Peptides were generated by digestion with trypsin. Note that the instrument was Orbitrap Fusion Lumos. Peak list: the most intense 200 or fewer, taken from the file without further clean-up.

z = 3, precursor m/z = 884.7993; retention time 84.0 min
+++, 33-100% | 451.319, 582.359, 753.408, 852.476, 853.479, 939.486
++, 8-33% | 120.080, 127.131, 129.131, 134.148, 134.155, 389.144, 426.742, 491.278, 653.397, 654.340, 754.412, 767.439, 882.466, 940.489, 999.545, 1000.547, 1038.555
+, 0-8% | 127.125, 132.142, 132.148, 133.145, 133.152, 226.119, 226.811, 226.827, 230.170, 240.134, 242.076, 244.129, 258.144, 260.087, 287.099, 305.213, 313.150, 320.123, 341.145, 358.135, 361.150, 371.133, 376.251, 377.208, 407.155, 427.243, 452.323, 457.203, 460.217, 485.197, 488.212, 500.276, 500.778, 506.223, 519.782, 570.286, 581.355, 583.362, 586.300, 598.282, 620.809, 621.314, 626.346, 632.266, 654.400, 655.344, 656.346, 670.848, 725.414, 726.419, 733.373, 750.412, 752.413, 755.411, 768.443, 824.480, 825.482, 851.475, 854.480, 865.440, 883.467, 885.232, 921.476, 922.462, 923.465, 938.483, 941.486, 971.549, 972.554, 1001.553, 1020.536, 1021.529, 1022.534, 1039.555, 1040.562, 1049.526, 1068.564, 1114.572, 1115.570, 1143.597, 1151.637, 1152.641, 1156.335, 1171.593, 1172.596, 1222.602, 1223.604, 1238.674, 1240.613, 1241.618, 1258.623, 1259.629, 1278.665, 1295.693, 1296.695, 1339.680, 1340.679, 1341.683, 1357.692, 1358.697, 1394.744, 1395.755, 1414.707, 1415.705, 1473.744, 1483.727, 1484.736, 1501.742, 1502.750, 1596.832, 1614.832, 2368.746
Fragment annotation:
451.319	y1
582.359	y2
653.397	y3
767.439	y4
882.466	y5
939.486	y6
1038.555	y7
519.782	y7++
1151.637	y8
1238.674	y9
1295.693	y10
376.251	b1
491.278	b2
654.340	b3
753.408	b4
852.476	b5
999.545	b6
1114.572	b7
1171.593	b8
1258.623	b9
1357.692	b10
1414.707	b11
1501.742	b12
1614.832	b13
750.412	y4-NH3
865.440	y5-NH3
921.476	y6-H2O
922.462	y6-NH3
1020.536	y7-H2O
1021.529	y7-NH3
1278.665	y10-NH3
1240.613	b9-H2O
1339.680	b10-H2O
1483.727	b12-H2O
1596.832	b13-H2O
626.346	a3
725.414	a4
824.480	a5
971.549	a6
1143.597	a8
1473.744	a12
226.119	GSV-H2O internal
240.134	GSL-H2O internal
242.076	N(deam)GS-H2O internal
244.129	GSV internal
258.144	GSL internal
260.087	N(deam)GS internal
287.099	GDN internal
320.123	FN(deam)G internal
358.135	GDNA internal
407.155	FN(deam)GS internal
120.080	immonium F
305.213	cleaved tag
127.125	reporter ion
127.131	reporter ion
129.131	reporter ion
132.142	reporter ion
132.148	reporter ion
133.145	reporter ion
133.152	reporter ion
134.148	reporter ion
134.155	reporter ion
452.323	y1 M+1
583.362	y2 M+1
654.400	y3 M+1
655.344	b3 M+1
656.346	b3 M+2
726.419	a4 M+1
754.412	b4 M+1
755.411	b4 M+2
768.443	y4 M+1
825.482	a5 M+1
853.479	b5 M+1
854.480	b5 M+2
883.467	y5 M+1
923.465	y6-NH3 M+1
940.489	y6 M+1
941.486	y6 M+2
972.554	a6 M+1
1000.547	b6 M+1
1001.553	b6 M+2
1022.534	y7-NH3 M+1
1039.555	y7 M+1
1040.562	y7 M+2
1115.570	b7 M+1
1152.641	y8 M+1
1172.596	b8 M+1
1241.618	b9-H2O M+1
1259.629	b9 M+1
1296.695	y10 M+1
1340.679	b10-H2O M+1
1341.683	b10-H2O M+2
1358.697	b10 M+1
1415.705	b11 M+1
1484.736	b12-H2O M+1
1502.750	b12 M+1
Possible sequences: {"(tmtpro)-ADYVVFN(deam)GSVGSLVGDNAMK(tmtpro)": "99%"}
PTMs: a TMTpro tag on the N-terminus, deamidation on N7 and a TMTpro tag on K20; Chemical formula: C105[13C]14H188N24[15N]4O37S; Precursor mass error: -0.0 ppm; Cleavages seen: 19 of 19; Organism: Bdellovibrio bacteriovorus; Precursor neutral mass: 2651.376 Da; Order not fixed by the main ion series: none